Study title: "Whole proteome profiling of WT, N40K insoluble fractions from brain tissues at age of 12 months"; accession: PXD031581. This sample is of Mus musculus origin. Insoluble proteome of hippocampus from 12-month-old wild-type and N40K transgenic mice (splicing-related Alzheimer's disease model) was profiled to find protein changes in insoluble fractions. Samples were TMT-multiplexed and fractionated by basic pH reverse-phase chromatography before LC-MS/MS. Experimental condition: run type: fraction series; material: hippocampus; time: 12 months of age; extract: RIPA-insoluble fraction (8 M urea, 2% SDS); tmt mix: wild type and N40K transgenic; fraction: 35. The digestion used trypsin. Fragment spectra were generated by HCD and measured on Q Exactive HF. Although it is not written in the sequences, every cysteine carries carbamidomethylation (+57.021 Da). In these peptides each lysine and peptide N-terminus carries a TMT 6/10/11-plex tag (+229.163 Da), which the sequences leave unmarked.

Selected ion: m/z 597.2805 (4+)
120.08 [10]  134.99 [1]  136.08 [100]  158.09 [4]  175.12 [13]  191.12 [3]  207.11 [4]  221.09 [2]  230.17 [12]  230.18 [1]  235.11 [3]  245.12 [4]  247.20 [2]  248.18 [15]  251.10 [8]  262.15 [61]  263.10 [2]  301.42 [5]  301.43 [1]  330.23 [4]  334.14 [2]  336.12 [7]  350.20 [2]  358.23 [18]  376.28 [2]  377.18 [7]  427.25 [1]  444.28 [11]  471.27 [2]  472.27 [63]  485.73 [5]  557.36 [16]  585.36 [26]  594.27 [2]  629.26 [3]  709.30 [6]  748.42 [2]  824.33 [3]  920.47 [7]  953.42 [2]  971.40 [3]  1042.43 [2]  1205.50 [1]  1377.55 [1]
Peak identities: 175.12 is y1 +R; 262.15 is y2 +S; 377.18 is y3 +D; 629.26 is y5 +HD; 485.73 is y8^2 +ANR; 358.23 is b1 +Q; 472.27 is b2 +N; 585.36 is b3 +L; 748.42 is b4 +Y; 920.47 is b6 +GD; 158.09 is y1-NH3; 245.12 is y2-NH3; 953.42 is y8-NH3; 330.23 is a1; 444.28 is a2; 557.36 is a3; 207.11 is internal YA-CO; 221.09 is internal YG; 235.11 is internal YA; 263.10 is internal FD; 334.14 is internal AFD; 336.12 is internal YGD; 120.08 is imm. F; 136.08 is imm. Y; 230.17 is cleaved tag
Best hit: QNLYGDYAFDANRHDDSR [99%]
Modifications: only the fixed ones | Formula: C99[13C]4H149N30[15N]O35 | Explained intensity: 86% | Cleavages seen: 10 of 17 | From protein: Adenomatous polyposis coli protein (Apc, Q61315) | Precursor neutral mass: 2385.093 Da | Residues whose order the peaks leave open: G5-D6, Y7-D10, A11-R13, H14-D15